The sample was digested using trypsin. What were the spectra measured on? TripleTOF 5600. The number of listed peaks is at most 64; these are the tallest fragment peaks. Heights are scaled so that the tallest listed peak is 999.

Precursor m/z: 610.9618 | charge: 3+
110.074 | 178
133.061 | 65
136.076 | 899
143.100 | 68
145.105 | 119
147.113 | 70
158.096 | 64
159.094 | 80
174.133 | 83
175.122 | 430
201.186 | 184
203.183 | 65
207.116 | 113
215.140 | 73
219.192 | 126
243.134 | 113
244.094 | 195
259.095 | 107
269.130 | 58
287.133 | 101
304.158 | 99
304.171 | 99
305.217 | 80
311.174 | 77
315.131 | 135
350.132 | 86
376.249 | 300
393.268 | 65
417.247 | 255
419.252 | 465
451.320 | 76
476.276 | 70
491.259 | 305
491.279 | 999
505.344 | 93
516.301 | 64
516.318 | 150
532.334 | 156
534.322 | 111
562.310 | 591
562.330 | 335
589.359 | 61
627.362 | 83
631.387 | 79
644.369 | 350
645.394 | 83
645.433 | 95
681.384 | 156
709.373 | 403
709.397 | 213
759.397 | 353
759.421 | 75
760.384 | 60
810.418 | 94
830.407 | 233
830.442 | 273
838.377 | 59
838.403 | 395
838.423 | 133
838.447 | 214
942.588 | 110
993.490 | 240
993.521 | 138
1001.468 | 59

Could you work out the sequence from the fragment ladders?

The precursor ion at m/z 610.9618 carries charge 3+, so its neutral mass is 1829.864 Da.

y series, C-terminal end first, starting from the mass of water plus a proton (19.018):
y2 304.158: +285.140 = tentatively E + R, or V + W, order unknown
y3 417.247: +113.089 = L/I
y4 516.318: +99.071 = V
y5 644.369: +128.051 = Q
y6 759.397: +115.028 = D
y7 830.442: +71.045 = A
y8 993.490: +163.048 = Y
Final y -> MH+: 837.38 = a stretch of undetermined residues

The b series goes from the N-terminus, and its starting value is a proton (1.007):
b1 376.249: +375.242 = A with the terminal +304.21
b2 491.279: +115.030 = D
b3 562.310: +71.031 = A
b4 709.373: +147.063 = F
b5 838.423: +129.050 = E
b6 1001.468: +163.045 = Y

Result: [iTRAQ8plex]-ADAFEYADQVL(285.140 Da), incomplete where a mass is shown. L = Leu or Ile.

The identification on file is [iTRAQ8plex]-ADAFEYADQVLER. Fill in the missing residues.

285.140: ER, 285.144 by calculation
Whole peptide: calculated 1829.910 Da, measured 1829.864.

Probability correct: 99%
Fragment matches: y2 304.158; y3 417.247; y4 516.318; y5 644.369; y6 759.397; y7 830.442; y8 993.490; b1 376.249; b2 491.279; b3 562.310; b4 709.373; b5 838.423; b6 1001.468; y2-NH3 287.133; a3 534.322; a4 681.384; internal LE-CO 215.140; internal LE 243.134; internal DQ 244.094; internal ADQ 315.131; internal YAD 350.132; Imm-Y 136.076